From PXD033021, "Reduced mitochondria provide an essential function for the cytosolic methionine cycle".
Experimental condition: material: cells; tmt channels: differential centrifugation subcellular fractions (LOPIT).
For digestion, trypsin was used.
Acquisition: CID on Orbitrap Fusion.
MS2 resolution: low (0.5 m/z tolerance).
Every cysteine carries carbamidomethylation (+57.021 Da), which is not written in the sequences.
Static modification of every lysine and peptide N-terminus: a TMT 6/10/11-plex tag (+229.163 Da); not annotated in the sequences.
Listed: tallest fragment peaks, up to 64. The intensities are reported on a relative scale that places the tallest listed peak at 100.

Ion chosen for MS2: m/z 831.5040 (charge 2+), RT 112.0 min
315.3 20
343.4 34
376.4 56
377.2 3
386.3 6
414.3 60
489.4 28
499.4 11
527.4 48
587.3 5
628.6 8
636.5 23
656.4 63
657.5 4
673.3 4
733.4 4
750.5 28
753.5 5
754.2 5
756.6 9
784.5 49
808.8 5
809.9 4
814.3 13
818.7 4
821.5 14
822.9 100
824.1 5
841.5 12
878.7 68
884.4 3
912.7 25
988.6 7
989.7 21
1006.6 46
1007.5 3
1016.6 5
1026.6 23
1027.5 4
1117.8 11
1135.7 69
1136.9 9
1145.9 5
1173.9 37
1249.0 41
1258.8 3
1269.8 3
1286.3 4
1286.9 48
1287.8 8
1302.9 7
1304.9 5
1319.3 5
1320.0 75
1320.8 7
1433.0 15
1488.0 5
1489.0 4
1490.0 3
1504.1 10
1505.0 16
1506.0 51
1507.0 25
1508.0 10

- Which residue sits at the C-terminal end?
  Lysine, K.

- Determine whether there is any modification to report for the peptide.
  No modification to report.

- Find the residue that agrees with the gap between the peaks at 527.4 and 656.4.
  The residue mass of glutamate (E) is 129.0, which matches the gap of 129.0.

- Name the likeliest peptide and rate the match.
  IAIEQGANFIK
Certainty: near certain, 99%
Other contenders: nothing close

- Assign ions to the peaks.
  [(376.4, "y1"), (489.4, "y2"), (636.5, "y3"), (750.5, "y4"), (821.5, "y5"), (878.7, "y6"), (1006.6, "y7"), (1135.7, "y8"), (1249.0, "y9"), (1320.0, "y10"), (343.4, "b1"), (414.3, "b2"), (527.4, "b3"), (656.4, "b4"), (784.5, "b5"), (841.5, "b6"), (912.7, "b7"), (1026.6, "b8"), (1173.9, "b9"), (1286.9, "b10"), (733.4, "y4-NH3"), (988.6, "y7-H2O"), (989.7, "y7-NH3"), (1117.8, "y8-H2O"), (1302.9, "y10-NH3"), (1269.8, "b10-NH3"), (315.3, "a1"), (386.3, "a2"), (499.4, "a3"), (628.6, "a4"), (756.6, "a5"), (1258.8, "a10"), (822.9, "prec-H2O++"), (377.2, "y1 M+1"), (657.5, "b4 M+1"), (1007.5, "y7 M+1"), (1027.5, "b8 M+1"), (1136.9, "y8 M+1"), (1287.8, "b10 M+1"), (1320.8, "y10 M+1")]

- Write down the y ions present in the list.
  y1, y2, y3, y4, y5, y6, y7, y8, y9 and y10.

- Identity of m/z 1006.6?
  It is y7 at m/z 1006.6: the last 7 residues (QGANFIK), charge 1+.

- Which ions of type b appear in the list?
  b1, b2, b3, b4, b5, b6, b7, b8, b9 and b10.

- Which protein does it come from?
  deoxyribose-phosphate aldolase (PAPYR_5681, A0ABQ8ULX1), residues 379 to 389.